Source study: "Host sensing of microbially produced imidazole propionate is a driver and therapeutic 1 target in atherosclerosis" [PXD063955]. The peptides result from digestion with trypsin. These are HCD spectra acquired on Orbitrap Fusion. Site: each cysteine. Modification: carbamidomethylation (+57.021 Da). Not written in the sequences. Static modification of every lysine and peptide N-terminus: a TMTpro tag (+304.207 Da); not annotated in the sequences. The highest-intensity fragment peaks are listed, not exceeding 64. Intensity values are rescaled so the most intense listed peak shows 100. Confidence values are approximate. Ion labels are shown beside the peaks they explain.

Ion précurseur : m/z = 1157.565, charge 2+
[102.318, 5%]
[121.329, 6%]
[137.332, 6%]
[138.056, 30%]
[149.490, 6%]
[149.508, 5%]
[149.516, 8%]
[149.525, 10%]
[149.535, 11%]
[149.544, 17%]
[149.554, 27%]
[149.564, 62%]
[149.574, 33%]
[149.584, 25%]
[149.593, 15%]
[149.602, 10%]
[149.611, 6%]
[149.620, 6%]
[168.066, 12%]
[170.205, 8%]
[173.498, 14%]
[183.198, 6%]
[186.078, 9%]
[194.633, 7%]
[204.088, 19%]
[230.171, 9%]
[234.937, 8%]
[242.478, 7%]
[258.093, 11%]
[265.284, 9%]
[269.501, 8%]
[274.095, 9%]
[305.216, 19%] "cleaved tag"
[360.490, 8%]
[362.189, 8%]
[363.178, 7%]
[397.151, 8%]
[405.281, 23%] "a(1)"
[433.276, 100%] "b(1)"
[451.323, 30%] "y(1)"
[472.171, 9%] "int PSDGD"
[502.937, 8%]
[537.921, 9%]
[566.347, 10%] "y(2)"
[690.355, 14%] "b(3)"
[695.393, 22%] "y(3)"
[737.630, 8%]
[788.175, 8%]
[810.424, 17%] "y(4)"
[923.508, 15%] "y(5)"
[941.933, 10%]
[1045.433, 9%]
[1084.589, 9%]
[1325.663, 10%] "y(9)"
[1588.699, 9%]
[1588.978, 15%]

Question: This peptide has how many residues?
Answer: Peptide length = 15 residues.

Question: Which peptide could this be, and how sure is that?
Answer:
  QPCPSDGDMVIDEDK	very strong, 99%

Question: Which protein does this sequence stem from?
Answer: PC4 and SFRS1-interacting protein (Psip1, Q99JF8), residues 201 to 215.